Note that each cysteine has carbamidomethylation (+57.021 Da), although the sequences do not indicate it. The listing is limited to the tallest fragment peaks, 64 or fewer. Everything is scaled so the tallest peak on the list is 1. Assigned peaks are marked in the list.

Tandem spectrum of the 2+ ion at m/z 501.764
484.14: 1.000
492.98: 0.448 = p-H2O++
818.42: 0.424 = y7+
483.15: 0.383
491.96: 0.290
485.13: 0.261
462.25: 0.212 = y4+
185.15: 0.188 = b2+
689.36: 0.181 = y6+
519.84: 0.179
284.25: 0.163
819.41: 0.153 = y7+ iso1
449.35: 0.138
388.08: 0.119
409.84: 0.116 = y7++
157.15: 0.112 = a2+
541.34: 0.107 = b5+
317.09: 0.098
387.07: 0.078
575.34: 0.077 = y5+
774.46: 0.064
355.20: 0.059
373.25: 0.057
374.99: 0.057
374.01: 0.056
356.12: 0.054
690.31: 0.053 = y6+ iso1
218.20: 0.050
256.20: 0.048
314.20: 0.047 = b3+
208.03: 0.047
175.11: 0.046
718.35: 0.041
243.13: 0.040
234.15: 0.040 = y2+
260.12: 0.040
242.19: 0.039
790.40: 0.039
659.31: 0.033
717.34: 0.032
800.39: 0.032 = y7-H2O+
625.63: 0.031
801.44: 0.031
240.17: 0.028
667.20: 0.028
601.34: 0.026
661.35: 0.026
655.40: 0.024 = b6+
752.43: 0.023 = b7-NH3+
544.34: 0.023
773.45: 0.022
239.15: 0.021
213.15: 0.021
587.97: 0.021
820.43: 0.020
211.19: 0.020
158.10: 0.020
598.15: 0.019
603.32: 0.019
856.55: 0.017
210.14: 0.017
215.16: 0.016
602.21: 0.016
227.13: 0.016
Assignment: AIENINNSK (confidence 0.99)
Chemical formula: C41H71N13O16
Monoisotopic mass: 1001.5142 Da
Matched intensity: 36%
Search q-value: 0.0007
Source protein: Ribose-phosphate pyrophosphokinase 3 (PRS3, P38689)
Protein positions: 259-267

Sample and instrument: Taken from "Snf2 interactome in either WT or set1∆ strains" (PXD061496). The sample material stems from Saccharomyces cerevisiae. The study asks whether the histone H3K4 methyltransferase complex SET1C/COMPASS interacts with and methylates the SWI/SNF remodeler subunit Snf2 in vivo. GFP-tagged Snf2 was affinity-purified with GFP nanobodies from wild-type and set1 deletion yeast strains (three biological replicates each, plus untagged controls), and co-purifying proteins and modifications were identified by LC-MS/MS. The sample: material: Snf2-GFP affinity purification; extract: GFP nanobody pull-down, in-gel trypsin digest. The digestion used trypsin. Data acquired on Orbitrap Fusion. The fragment scans are low resolution (about ±0.5 m/z).